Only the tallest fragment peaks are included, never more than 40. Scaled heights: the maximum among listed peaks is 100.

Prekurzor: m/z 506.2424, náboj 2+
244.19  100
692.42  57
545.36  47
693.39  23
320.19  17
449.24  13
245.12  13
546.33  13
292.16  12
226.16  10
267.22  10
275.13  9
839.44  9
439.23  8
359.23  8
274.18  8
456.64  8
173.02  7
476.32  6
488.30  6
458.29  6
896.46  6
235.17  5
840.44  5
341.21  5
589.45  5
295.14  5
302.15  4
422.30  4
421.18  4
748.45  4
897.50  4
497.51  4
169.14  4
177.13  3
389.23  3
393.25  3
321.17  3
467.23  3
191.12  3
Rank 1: N(deam)GFFSVDPK [high]
Modifications: deamidation on N1; Elemental formula: C47H66N10O15; Calculated mass: 1010.4709 Da
Assigned peaks: 244.19 -> y2, 692.42 -> y6, 545.36 -> y5, 693.39 -> y6 M+1, 320.19 -> b3, 449.24 -> b4-H2O, 546.33 -> y5 M+1, 292.16 -> a3, 226.16 -> y2-H2O, 839.44 -> y7, 439.23 -> a4, 359.23 -> y3, 173.02 -> b2, 458.29 -> y4, 896.46 -> y8, 840.44 -> y7 M+1, 341.21 -> y3-H2O, 302.15 -> b3-H2O, 897.50 -> y8 M+1, 467.23 -> b4

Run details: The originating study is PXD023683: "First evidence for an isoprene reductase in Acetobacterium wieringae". Conditions of this sample: organism: enrichment culture (Acetobacterium wieringae and Comamonas sp.); material: cells; medium: H2/bicarbonate minimal medium; treatment: no isoprene; time: 10 days. The proteins underwent trypsin digestion. How were the spectra acquired? On Orbitrap Fusion Lumos, using HCD. The fragment scans are low resolution (about ±0.5 m/z).